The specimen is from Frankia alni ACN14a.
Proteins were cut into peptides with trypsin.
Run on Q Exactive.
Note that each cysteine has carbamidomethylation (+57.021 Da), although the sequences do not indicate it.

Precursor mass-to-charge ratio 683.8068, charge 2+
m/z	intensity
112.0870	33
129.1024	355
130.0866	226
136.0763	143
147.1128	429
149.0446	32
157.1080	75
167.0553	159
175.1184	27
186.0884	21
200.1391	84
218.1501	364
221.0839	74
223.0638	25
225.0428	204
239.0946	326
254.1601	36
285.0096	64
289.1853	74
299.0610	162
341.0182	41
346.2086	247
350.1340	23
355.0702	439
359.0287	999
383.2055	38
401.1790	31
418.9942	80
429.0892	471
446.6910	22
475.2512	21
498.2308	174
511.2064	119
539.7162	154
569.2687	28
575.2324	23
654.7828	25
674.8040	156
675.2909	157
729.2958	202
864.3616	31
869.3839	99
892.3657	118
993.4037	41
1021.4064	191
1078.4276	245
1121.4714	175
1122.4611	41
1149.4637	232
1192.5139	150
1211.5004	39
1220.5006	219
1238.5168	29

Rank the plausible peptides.
RPEDACYEGAAK
Assignment confidence: firm

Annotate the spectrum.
[(112.0870, "imm R-NH3"), (129.1024, "y1-H2O"), (130.0866, "y1-NH3"), (136.0763, "imm Y"), (147.1128, "y1"), (200.1391, "y2-H2O"), (218.1501, "y2"), (254.1601, "b2"), (289.1853, "y3"), (346.2086, "y4"), (350.1340, "internal YEG"), (383.2055, "b3"), (475.2512, "y5"), (498.2308, "b4"), (511.2064, "b8 2+"), (539.7162, "b9 2+"), (569.2687, "b5"), (575.2324, "b10 2+"), (674.8040, "p-H2O 2+"), (675.2909, "p-NH3 2+"), (729.2958, "b6"), (864.3616, "a7"), (869.3839, "y8"), (892.3657, "b7"), (993.4037, "a8"), (1021.4064, "b8"), (1078.4276, "b9"), (1121.4714, "a10"), (1149.4637, "b10"), (1192.5139, "a11"), (1220.5006, "b11")]

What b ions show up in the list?
b2, b3, b4, b5, b6, b7, b8, b9, b10 and b11.

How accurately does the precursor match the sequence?
With a calculated m/z of 683.8064, the error comes to +0.5 ppm.

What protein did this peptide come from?
RRF2 family protein (FRAAL5767, Q0RDR7), residues 77 to 88.

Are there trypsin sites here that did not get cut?
No, none.